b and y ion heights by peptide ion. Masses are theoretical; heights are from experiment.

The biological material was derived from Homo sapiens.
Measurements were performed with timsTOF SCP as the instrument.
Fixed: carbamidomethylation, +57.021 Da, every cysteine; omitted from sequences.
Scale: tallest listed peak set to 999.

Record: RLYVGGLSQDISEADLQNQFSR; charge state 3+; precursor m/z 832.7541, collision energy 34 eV
532.324[779] b4
651.321[714] y5
802.899[999] b15++
1078.528[779] y9
1294.602[661] y11

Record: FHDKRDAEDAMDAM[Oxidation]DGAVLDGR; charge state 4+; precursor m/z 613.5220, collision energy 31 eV
232.140[456] y2
285.135[382] b2
347.167[387] y3
400.162[299] b3
460.251[999] y4
557.749[474] b9++
559.320[419] y5
568.256[400] y11++
630.357[382] y6
658.788[580] b11++
687.378[262] y7
716.302[612] b12++
751.820[580] b13++
802.405[626] y8
825.338[368] b14++
911.362[447] b16++
962.412[244] y18++
999.464[327] b8

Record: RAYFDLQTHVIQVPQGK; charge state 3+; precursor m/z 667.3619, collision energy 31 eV
429.246[999] y4
498.251[964] b8++
503.296[431] y9++
528.314[287] y5
566.780[752] b9++
616.315[402] b10++
653.304[511] b5
656.373[408] y6
672.857[436] b11++
674.391[729] y12++
736.886[700] b12++
766.388[735] b6
786.420[362] b13++
868.525[379] y8
894.447[264] b7
995.495[408] b8

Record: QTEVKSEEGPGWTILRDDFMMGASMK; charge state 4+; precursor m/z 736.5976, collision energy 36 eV
359.156[559] b3
365.185[581] y3
458.225[388] b4
493.244[723] y5
494.733[171] b9++
509.214[626] y9++
586.320[432] b5
624.284[850] y6
644.778[641] y11++
664.810[977] b12++
701.320[992] y12++
755.325[380] y7
757.862[999] y13++
808.386[947] y14++
901.425[790] y15++
902.393[455] y8
929.936[581] y16++
931.437[693] b8
978.462[164] y17++
988.458[380] b9
1006.973[529] y18++
1132.447[716] y10

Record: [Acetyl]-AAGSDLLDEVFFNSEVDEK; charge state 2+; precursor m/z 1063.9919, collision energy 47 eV
242.114[999] b3
391.182[738] y3
444.173[887] b5
490.251[476] y4
557.257[532] b6
619.293[439] y5
670.341[681] b7
706.325[168] y6
820.368[747] y7
914.410[887] b9
967.437[570] y8
1013.479[345] b10
1114.505[280] y9
1160.547[794] b11

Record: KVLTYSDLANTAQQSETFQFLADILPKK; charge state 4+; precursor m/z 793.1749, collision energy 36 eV
341.255[709] b3
372.261[686] y3
392.750[762] y7++
598.429[359] y5
605.366[808] b5
713.456[557] y6
784.493[679] y7
818.951[999] y14++
920.509[557] b8
947.009[923] y16++

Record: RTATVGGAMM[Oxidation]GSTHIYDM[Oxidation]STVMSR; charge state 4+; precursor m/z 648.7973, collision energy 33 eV
393.191[476] y3
430.241[392] b4
529.309[430] b5
586.331[821] b6
593.308[327] y5
643.352[747] b7
680.340[831] y6
714.389[439] b8
800.858[868] y14++
827.375[691] y7
845.430[635] b9
874.376[887] y15++
883.403[999] b17++
992.465[84] b10

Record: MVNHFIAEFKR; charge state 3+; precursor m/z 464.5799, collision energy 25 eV
290.166[346] y4++
303.214[251] y2
315.147[677] b5++
325.685[470] y5++
345.159[84] b3
450.282[131] y3
482.218[366] b4
524.290[418] y8++
579.325[366] y4
581.312[999] y9++
609.310[382] b10++
629.286[402] b5
630.846[509] y10++
650.362[717] y5
742.370[585] b6
763.446[215] y6
813.408[195] b7
910.515[366] y7
942.450[310] b8
1047.573[235] y8